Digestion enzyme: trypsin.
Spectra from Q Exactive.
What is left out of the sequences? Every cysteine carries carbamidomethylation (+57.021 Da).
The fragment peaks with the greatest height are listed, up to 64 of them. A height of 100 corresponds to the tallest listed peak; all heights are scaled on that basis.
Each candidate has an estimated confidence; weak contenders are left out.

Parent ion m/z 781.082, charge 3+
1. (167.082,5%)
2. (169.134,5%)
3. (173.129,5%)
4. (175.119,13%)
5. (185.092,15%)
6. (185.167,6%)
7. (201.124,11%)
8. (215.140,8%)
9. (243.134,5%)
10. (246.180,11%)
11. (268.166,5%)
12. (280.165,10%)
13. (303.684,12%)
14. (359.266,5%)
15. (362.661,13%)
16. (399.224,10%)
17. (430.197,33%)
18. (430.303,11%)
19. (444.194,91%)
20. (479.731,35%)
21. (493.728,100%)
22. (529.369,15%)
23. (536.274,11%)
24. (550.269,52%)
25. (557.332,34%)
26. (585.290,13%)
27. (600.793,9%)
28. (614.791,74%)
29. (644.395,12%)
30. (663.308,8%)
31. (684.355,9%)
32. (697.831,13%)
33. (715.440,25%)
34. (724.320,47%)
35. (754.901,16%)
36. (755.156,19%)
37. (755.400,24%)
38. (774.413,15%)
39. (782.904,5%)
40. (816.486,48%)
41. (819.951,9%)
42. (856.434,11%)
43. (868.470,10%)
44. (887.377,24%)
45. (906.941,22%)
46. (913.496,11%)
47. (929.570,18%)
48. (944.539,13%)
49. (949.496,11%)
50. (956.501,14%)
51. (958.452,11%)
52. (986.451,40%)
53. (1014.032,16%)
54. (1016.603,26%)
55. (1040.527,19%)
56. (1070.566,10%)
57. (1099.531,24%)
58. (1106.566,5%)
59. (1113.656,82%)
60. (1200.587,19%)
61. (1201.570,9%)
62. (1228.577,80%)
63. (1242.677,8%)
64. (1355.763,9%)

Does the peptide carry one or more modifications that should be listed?
Yes - cyclisation to pyroglutamate on the N-terminus.

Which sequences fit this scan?
[Gln->pyro-Glu]-QFGDRHYVLEPSLTADVALVK
Confidence: 0.99

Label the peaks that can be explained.
| m/z | ion |
|---|---|
| 167.082 | int PS-18 |
| 173.129 | int SL-28 |
| 185.092 | int PS |
| 201.124 | int SL |
| 215.140 | int LT |
| 243.134 | int LE |
| 246.180 | y2 |
| 359.266 | y3 |
| 362.661 | b6^2 |
| 399.224 | int PSLT |
| 430.303 | y4 |
| 444.194 | b7^2 |
| 493.728 | b8^2 |
| 529.369 | y5 |
| 550.269 | b9^2 |
| 557.332 | y11^2 |
| 585.290 | int PSLTAD |
| 614.791 | b10^2 |
| 644.395 | y6 |
| 663.308 | b11^2 |
| 697.831 | b12-18^2 |
| 715.440 | y7 |
| 724.320 | b6 |
| 816.486 | y8 |
| 887.377 | b7 |
| 906.941 | b16^2 |
| 929.570 | y9 |
| 958.452 | a8 |
| 986.451 | b8 |
| 1016.603 | y10 |
| 1099.531 | b9 |
| 1113.656 | y11 |
| 1200.587 | a10 |
| 1228.577 | b10 |
| 1242.677 | y12 |
| 1355.763 | y13 |

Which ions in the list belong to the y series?
y2, y3, y4, y5, y6, y7, y8, y9, y10, y11, y12 and y13.

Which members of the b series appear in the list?
b6, b7, b8, b9, b10, b11 and b16.